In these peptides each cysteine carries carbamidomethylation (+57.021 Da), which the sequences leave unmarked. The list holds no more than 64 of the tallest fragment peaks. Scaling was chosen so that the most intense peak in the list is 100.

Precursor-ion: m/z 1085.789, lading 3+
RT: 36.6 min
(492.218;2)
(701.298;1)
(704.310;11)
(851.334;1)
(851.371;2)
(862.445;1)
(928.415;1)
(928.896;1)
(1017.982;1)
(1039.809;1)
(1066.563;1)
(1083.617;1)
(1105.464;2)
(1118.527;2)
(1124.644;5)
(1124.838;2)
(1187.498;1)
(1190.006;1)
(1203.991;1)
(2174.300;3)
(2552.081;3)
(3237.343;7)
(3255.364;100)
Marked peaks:
| m/z | ion |
|---|---|
| 492.218 | y4 |
| 704.310 | y6 +PD |
| 851.371 | y7 +F |
| 2552.081 | b24 |
| 3255.364 | parent |
Hits: {"SLGYGDGYAYDHDVEGGVSGQNYFPDGMER": "60%"}

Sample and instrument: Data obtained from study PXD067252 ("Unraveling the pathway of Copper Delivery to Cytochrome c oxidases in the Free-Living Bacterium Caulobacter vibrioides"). Species of origin: Caulobacter vibrioides NA1000. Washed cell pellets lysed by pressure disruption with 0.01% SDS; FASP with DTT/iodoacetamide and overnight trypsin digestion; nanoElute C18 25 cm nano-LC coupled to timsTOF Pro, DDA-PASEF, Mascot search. Experimental condition: strain: NA1000; material: whole cells. Peptides were generated by digestion with trypsin. Instrument used: timsTOF Pro.